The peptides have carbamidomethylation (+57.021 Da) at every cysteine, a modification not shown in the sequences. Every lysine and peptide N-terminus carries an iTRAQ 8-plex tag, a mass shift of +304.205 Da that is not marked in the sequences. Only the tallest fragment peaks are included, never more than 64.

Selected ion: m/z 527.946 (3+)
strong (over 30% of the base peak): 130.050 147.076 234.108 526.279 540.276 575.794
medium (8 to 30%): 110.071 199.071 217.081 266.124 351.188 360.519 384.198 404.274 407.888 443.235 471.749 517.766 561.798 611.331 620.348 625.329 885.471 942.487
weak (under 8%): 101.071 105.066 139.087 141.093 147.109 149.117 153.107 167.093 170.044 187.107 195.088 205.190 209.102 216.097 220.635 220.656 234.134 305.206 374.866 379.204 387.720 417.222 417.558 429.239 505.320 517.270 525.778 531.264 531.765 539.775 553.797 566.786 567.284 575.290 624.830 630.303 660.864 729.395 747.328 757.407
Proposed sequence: VTDHQGHAVVSQ 99%
Modifications: only the fixed ones
Molecular formula: C60[13C]7H108N21[15N]O22
Explained intensity: 64%
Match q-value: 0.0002
Taxon: Penaeus vannamei
Precursor neutral mass: 1580.816 Da
Cleavage: one end was not made by the enzyme
Order taken from the database: none
Fragment ions: 101.071 (imm Q), 110.071 (imm H), 130.050 (y1-17), 147.076 (y1), 167.093 (int GH-28), 187.107 (int VS), 195.088 (int GH), 209.102 (int HA), 216.097 (y2-18), 217.081 (y2-17), 234.108 (y2), 266.124 (int HQ), 379.204 (b4^2), 404.274 (b1), 443.235 (b5^2), 471.749 (b6^2), 505.320 (b2), 531.264 (b7-18^2), 531.765 (b7-17^2), 540.276 (b7^2), 566.786 (b8-18^2), 567.284 (b8-17^2), 575.794 (b8^2), 620.348 (b3), 625.329 (b9^2), 757.407 (b4), 885.471 (b5), 942.487 (b6)

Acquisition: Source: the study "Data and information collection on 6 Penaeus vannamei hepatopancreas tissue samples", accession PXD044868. The sample comes from Penaeus vannamei. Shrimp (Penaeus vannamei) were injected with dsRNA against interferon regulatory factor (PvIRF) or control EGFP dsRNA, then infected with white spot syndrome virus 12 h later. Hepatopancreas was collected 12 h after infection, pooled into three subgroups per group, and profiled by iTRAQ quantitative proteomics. The sample: material: hepatopancreas; treatment: white spot syndrome virus infection; time: 12 h post infection. Peptides were generated by digestion with trypsin. The experiment used Q Exactive HF as its mass spectrometer.